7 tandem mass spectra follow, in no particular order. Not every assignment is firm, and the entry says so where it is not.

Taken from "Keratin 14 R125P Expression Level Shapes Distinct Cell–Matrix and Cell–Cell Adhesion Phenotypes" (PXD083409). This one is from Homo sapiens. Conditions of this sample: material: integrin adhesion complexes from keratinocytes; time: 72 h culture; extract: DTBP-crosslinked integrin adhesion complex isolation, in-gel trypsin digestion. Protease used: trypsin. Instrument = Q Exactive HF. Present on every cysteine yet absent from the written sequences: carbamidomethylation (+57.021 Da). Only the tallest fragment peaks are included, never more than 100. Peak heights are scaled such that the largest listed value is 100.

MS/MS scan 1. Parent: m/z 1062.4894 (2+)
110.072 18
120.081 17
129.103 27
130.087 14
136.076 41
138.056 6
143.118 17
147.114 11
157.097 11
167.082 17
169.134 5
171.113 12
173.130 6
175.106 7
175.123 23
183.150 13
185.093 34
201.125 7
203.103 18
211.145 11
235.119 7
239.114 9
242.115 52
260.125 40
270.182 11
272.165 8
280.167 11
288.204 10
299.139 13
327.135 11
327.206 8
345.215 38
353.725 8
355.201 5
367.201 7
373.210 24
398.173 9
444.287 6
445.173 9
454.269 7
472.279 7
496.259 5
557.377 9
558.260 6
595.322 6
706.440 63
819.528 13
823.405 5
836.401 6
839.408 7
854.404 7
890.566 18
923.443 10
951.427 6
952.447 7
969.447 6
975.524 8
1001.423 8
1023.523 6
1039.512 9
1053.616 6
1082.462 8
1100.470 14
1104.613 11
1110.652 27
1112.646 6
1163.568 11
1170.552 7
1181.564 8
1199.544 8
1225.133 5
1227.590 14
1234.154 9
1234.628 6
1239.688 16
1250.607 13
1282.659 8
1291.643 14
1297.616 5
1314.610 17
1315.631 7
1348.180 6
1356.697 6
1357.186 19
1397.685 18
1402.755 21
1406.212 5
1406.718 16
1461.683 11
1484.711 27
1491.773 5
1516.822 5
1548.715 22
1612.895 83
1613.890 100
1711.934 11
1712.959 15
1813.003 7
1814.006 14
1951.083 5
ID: YDPSISFSGM[+15.9949]SLSDTMTLR, likely; or YDPSISFSGMSLSDTM[+15.9949]TLR, unlikely
The doubt is over which residue is modified.
Assignments (top candidate):
ion	m/z
y1	175.123
y2	288.204
y7	823.405
y9	1023.523
y10	1170.552
y11	1227.590
y12	1314.610
y13	1461.683
y14	1548.715
y17++	923.443
y12-CH4SO	1250.607
y13-CH4SO	1397.685
y14-CH4SO	1484.711
b4-H2O	445.173
b5-H2O	558.260
imm F	120.081
imm Y	136.076

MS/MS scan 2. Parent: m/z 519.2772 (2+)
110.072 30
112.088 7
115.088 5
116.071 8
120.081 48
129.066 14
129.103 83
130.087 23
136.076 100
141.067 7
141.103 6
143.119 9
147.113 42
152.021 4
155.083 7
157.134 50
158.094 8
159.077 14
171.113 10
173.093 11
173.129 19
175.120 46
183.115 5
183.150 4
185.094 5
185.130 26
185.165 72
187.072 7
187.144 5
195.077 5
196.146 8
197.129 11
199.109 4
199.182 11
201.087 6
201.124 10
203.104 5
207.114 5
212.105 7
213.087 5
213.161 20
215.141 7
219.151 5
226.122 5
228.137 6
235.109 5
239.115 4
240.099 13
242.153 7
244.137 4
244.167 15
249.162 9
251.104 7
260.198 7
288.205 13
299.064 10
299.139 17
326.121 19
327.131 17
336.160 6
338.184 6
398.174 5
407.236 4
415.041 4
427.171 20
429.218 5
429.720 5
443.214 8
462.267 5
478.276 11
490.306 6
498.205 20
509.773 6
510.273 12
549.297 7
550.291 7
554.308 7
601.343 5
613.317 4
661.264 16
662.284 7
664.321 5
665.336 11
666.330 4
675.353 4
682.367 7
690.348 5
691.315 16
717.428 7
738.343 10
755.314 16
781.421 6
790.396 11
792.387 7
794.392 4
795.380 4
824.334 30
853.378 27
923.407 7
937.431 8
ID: QQVQFM[+15.9949]LK, probable
Mods: oxidation on M6; Molecular formula: C46H76N12O13S; Cleavages seen: 6 of 7; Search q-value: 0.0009; Order not fixed by the main ion series: none
Assignments:
ion	m/z
y1	147.113
y2	260.198
y3	407.236
y4	554.308
y5	682.367
y6	781.421
y1-H2O	129.103
y1-NH3	130.087
y4-CH4SO	490.306
y5-NH3	665.336
b2-H2O	239.115
b2-NH3	240.099
b3-H2O	338.184
b5-H2O	613.317
parent-H2O++	510.273
imm F	120.081

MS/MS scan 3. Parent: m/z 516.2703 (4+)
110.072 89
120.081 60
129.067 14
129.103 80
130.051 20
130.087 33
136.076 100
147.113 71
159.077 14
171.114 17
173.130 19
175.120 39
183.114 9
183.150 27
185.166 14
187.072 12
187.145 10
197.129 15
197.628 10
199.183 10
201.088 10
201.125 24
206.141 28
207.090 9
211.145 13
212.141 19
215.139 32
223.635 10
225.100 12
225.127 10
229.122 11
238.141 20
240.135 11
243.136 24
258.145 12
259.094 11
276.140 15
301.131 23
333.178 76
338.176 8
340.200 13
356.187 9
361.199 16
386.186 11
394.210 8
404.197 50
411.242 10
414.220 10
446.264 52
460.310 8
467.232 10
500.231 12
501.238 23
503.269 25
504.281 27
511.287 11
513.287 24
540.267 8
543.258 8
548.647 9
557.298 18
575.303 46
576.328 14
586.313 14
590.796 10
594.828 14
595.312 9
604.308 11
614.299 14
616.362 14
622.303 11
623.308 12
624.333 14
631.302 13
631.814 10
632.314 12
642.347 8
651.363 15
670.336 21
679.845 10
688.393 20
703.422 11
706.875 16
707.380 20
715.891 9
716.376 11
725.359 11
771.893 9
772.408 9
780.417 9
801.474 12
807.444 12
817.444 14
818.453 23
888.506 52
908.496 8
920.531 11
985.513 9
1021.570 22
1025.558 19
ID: M[+15.9949]KQVEELYHSLLELGEK, confident
Mods: oxidation on M1; Molecular formula: C91H148N22O30S; Cleavages seen: 14 of 16; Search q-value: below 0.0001; Order not fixed by the main ion series: M1-K2, G15-E16
Assignments:
ion	m/z
y1	147.113
y3	333.178
y4	446.264
y4++	223.635
y5	575.303
y6	688.393
y7	801.474
y8	888.506
y9	1025.558
y9++	513.287
y10++	594.828
y11++	651.363
y12++	715.891
y13++	780.417
b2	276.140
b3	404.197
b4	503.269
b5	632.314
b10++	631.302
y1-H2O	129.103
y1-NH3	130.087
y2-H2O	258.145
y5-H2O	557.298
y9-H2O++	504.281
y10-NH3++	586.313
y11-H2O++	642.347
y12-H2O++	706.875
y12-NH3++	707.380
y13-NH3++	771.893
b2-CH4SO	212.141
b3-CH4SO	340.200
b3-H2O	386.186
b4-H2O++	243.136
b5-H2O	614.299
b10-H2O++	622.303
int(GE-CO)	159.077
int(LG)	171.114
int(SL-CO)	173.130
int(SL-H2O)	183.114
int(GE)	187.072
int(SL)	201.125
int(HS-H2O)	207.090
int(HS)	225.100
int(VE)	229.122
int(EE)	259.094
int(YH)	301.131
int(ELYH)	543.258
imm H	110.072
imm Y	136.076

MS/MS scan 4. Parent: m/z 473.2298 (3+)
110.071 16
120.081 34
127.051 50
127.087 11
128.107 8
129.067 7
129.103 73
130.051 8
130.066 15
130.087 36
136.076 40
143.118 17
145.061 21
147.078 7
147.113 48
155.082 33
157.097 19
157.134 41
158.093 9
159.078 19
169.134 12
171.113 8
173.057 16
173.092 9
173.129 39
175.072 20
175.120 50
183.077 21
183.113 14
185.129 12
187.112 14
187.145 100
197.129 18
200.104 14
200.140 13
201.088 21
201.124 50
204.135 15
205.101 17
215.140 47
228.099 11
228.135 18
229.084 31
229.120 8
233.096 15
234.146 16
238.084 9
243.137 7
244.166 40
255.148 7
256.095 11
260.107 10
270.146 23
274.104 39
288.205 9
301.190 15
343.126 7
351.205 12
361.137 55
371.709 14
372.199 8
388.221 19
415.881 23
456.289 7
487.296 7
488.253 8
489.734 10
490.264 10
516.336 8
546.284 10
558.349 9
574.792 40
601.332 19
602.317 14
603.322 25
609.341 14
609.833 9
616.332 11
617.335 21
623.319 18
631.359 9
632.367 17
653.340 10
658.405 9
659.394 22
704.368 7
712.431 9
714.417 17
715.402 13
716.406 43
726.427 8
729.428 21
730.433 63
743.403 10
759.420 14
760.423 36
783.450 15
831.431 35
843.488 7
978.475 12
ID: GDPGLGERDWTSK, probable
Mods: none; Molecular formula: C60H92N18O22; Cleavages seen: 6 of 12; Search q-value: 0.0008; Order not fixed by the main ion series: G1-D2, G6-T11
Assignments:
ion	m/z
y1	147.113
y2	234.146
y8	978.475
y8++	489.734
y9++	546.284
y10++	574.792
y11++	623.319
y11+++	415.881
b2	173.057
y1-H2O	129.103
y1-NH3	130.087
a2	145.061

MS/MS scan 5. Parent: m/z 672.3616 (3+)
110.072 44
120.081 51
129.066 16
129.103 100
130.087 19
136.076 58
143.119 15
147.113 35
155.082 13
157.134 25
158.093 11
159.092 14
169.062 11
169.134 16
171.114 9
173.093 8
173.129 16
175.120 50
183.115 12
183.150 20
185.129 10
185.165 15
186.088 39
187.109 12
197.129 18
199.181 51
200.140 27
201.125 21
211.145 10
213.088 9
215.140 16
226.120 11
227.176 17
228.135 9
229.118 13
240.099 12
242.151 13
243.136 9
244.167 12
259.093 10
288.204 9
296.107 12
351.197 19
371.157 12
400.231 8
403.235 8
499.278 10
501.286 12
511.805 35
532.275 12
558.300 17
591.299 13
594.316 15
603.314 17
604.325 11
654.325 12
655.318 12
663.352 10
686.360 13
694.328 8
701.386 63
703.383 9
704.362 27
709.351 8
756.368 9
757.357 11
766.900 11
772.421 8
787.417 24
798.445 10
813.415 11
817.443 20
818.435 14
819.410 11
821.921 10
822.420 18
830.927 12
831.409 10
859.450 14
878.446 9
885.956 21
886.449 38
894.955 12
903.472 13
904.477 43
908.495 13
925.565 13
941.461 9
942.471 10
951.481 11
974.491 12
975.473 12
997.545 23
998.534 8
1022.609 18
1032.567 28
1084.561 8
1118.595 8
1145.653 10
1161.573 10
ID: LLQQEEEIKSLTAEIDR, confident
Mods: none; Molecular formula: C86H147N23O32; Cleavages seen: 12 of 16; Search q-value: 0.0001; Order not fixed by the main ion series: I15-D16
Assignments:
ion	m/z
y1	175.120
y3	403.235
y4	532.275
y5	603.314
y6	704.362
y7	817.443
y8	904.477
y9	1032.567
y10	1145.653
y13++	766.900
y14++	830.927
y15++	894.955
b2	227.176
y1-NH3	158.093
y14-H2O++	821.921
y14-NH3++	822.420
y15-H2O++	885.956
a2	199.181

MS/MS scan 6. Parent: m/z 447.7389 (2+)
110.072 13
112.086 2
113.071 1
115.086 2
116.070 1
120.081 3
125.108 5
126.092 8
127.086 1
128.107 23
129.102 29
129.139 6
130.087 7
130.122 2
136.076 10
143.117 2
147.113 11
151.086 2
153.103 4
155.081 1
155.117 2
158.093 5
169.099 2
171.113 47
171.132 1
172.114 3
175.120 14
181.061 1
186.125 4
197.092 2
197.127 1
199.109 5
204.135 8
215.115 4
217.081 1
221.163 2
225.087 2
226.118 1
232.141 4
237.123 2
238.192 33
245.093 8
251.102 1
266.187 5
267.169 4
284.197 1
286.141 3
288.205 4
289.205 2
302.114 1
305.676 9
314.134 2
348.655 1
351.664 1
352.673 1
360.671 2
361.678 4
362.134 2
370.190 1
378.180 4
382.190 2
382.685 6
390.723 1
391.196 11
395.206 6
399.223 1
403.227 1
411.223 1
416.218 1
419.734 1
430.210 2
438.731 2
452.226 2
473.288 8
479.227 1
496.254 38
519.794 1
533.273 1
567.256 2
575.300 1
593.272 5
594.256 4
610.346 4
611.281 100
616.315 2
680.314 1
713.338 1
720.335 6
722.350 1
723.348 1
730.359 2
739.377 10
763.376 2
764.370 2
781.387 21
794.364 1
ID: VAIDTGYR, confident
Mods: none; Molecular formula: C39H63N11O13; Cleavages seen: 5 of 7; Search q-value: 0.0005; Order not fixed by the main ion series: V1-A2, G6-Y7
Assignments:
ion	m/z
y1	175.120
y3	395.206
y4	496.254
y5	611.281
b2	171.113
b3	284.197
b4	399.223
y1-NH3	158.093
y3-NH3	378.180
y4-NH3	479.227
y5-H2O	593.272
y5-NH3	594.256
b2-H2O	153.103
b3-H2O	266.187
a2	143.117
parent-H2O++	438.731
int(DT)	217.081
imm R-NH3	112.086
imm Y	136.076

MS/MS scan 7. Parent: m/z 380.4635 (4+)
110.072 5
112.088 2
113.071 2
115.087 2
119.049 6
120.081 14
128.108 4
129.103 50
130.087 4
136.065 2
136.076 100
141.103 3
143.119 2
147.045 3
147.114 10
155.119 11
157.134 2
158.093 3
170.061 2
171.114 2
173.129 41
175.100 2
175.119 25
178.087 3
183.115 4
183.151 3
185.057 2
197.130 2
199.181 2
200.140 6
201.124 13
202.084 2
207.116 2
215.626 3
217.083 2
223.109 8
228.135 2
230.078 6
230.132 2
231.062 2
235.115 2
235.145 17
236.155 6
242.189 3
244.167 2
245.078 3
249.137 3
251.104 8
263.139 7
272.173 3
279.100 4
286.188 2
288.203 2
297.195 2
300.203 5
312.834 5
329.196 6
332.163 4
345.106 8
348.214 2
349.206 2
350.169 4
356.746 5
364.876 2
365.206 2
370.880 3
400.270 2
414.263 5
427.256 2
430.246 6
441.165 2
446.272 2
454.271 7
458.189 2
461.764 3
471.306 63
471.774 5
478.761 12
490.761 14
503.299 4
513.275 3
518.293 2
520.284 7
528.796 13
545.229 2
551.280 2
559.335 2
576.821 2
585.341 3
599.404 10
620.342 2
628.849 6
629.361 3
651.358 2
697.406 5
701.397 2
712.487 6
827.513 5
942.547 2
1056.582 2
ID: VYSLNDDLKPAKR, confident
Mods: none; Molecular formula: C67H111N19O21; Cleavages seen: 9 of 12; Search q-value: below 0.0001; Order not fixed by the main ion series: V1-Y2, P10-K12
Assignments:
ion	m/z
y1	175.119
y4	471.306
y4++	236.155
y5	599.404
y5++	300.203
y6	712.487
y6++	356.746
y7	827.513
y7++	414.263
y8	942.547
y8++	471.774
y9	1056.582
y9++	528.796
y10++	585.341
y11++	628.849
b2	263.139
b3	350.169
y1-NH3	158.093
y2-NH3	286.188
y4-NH3	454.271
y9-NH3++	520.284
y10-NH3++	576.821
y11-NH3++	620.342
b3-H2O	332.163
a2	235.145
int(SL-CO)	173.129
int(SL-H2O)	183.115
int(AK)	200.140
int(SL)	201.124
int(ND-CO)	202.084
int(YS-CO)	223.109
int(LN)	228.135
int(ND)	230.078
int(DD)	231.062
int(LK)	242.189
int(YS)	251.104
int(KPA)	297.195
int(NDD)	345.106
int(LNDD)	458.189
imm R-NH3	112.088
imm Y	136.076